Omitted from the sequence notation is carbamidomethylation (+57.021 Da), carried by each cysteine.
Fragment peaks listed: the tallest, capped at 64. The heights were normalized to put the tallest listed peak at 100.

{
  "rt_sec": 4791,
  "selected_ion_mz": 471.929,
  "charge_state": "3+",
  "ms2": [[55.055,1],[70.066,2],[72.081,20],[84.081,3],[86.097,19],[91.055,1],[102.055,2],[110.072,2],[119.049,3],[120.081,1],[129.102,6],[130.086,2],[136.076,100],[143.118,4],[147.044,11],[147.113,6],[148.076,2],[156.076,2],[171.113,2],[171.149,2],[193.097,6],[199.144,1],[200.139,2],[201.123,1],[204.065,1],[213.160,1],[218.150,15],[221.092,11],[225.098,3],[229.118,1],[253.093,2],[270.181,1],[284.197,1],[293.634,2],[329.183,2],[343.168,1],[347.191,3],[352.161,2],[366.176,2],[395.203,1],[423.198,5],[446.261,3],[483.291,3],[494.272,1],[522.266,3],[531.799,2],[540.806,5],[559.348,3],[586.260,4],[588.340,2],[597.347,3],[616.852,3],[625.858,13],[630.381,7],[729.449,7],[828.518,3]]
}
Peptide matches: {"YGLN(+0.98)HVVALVEAK": "99%"}
PTMs: deamidation on N4; Calculated monoisotopic mass: 1412.7664 Da; Share of listed intensity explained: 90%; Cleavages seen: 12 of 12; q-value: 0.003; Protein match: 60S ribosomal protein L8 (CNAG_05555, J9VX05); Protein positions: 136-148; Taxon: Cryptococcus neoformans; Observed mass: 1412.765 Da; Residues the ladder does not order: none
Assignments: Y immonium 136.076 | V immonium 72.081 | L/I immonium 86.097 | y2+ 218.150 | y12++ 625.858 | b2+ 221.092 | y6+ 630.381 | y7+ 729.449 | y1+ 147.113 | y1-H2O+ 129.102 | a2+ 193.097 | y10++ 540.806 | internal GLN(+0.98)H 423.198 | b5+ 586.260 | internal GL-CO 143.118 | y4+ 446.261 | y12-H2O++ 616.852 | internal N(+0.98)H-CO 225.098 | y8+ 828.518 | y3+ 347.191 | y11++ 597.347 | y9++ 483.291 | K-NH3 immonium 84.081 | y5+ 559.348 | E immonium 102.055 | y11-H2O++ 588.340 | y1-NH3+ 130.086 | y10-H2O++ 531.799 | internal N(+0.98)H 253.093 | internal GL 171.113 | b5++ 293.634 | H immonium 110.072 | y3-H2O+ 329.183 | internal LN(+0.98)H 366.176 | y2-H2O+ 200.139 | internal N(+0.98)HV 352.161 | internal VV-CO 171.149 | internal LN(+0.98) 229.118 | y2-NH3+ 201.123 | internal VV 199.144 | internal VVA 270.181 | b6++ 343.168 | internal LV 213.160 | internal VAL 284.197

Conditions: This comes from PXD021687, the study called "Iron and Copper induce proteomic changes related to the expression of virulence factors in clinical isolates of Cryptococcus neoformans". This one is from Cryptococcus neoformans VNI. Experimental condition: strain: clinical isolate 2807 (VNI); material: cytoplasmic protein extract of yeast cells; medium: minimal medium. Digestion: trypsin. Acquisition instrument: Q Exactive HF.